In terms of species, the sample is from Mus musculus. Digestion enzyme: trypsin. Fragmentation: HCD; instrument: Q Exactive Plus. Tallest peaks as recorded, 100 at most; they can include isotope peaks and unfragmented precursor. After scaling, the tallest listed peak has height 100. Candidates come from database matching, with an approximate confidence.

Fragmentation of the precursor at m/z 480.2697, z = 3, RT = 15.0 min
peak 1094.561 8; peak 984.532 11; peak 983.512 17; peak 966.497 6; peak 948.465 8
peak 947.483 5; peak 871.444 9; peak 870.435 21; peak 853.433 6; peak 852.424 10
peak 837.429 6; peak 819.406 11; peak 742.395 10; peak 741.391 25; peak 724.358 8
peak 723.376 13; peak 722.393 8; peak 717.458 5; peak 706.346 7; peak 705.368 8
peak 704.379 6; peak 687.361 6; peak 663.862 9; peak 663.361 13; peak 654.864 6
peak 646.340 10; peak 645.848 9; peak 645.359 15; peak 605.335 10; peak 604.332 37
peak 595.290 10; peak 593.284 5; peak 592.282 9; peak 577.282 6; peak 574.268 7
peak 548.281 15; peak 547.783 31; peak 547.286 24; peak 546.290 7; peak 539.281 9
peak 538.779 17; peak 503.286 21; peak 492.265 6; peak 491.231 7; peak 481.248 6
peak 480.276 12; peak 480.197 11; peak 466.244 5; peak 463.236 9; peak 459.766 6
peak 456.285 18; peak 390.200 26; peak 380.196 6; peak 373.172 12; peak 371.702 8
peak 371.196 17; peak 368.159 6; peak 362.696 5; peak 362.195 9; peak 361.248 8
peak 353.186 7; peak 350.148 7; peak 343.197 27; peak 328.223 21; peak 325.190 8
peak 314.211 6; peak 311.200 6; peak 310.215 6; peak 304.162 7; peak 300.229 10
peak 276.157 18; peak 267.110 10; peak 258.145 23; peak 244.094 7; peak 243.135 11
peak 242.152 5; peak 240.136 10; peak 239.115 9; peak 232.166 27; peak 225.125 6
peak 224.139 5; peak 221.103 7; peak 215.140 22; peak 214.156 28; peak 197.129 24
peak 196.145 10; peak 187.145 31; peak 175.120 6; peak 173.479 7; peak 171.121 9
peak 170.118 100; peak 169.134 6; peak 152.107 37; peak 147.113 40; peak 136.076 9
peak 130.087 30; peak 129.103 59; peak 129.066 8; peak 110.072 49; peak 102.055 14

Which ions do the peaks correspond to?
- 147.113: y(1)
- 276.157: y(2)
- 390.200: y(3)
- 503.286: y(4)
- 604.332: y(5)
- 741.391: y(6)
- 371.196: y(6)++
- 870.435: y(7)
- 983.512: y(8)
- 492.265: y(8)++
- 663.361: y(10)++
- 328.223: b(2)
- 456.285: b(3)
- 129.103: y(1)-H2O
- 130.087: y(1)-NH3
- 258.145: y(2)-H2O
- 373.172: y(3)-NH3
- 723.376: y(6)-H2O
- 724.358: y(6)-NH3
- 362.195: y(6)-H2O++
- 852.424: y(7)-H2O
- 966.497: y(8)-NH3
- 1094.561: y(9)-NH3
- 547.286: y(9)-H2O++
- 547.783: y(9)-NH3++
- 310.215: b(2)-H2O
- 311.200: b(2)-NH3
- 300.229: a(2)
- 187.145: int. TL-CO
- 197.129: int. TL-H2O
- 214.156: int. QI-CO
- 215.140: int. TL
- 221.103: int. HT-H2O
- 225.125: int. IE-H2O
- 239.115: int. HT
- 242.152: int. QI
- 243.135: int. IE
- 244.094: int. NE
- 267.110: int. EH
- 343.197: int. K[hydroxyisobutyryl]Q
- 350.148: int. EHT-H2O
- 368.159: int. EHT
- 380.196: int. IEH
- 466.244: int. HTLN
- 102.055: E immonium
- 110.072: H immonium
- 362.696: y(6)-H2O++ isotope
- 548.281: y(9)-NH3++ isotope
- 605.335: y(5) isotope
- 663.862: y(10)++ isotope
- 742.395: y(6) isotope
- 853.433: y(7)-H2O isotope
- 871.444: y(7) isotope

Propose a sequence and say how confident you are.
{"LK[hydroxyisobutyryl]QIEHTLNEK": "90%"}

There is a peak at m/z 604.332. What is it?
That's y(5) at m/z 604.332, in other words the last 5 residues (TLNEK), charge 1+.

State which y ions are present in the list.
y1, y2, y3, y4, y5, y6, y7, y8 and y10.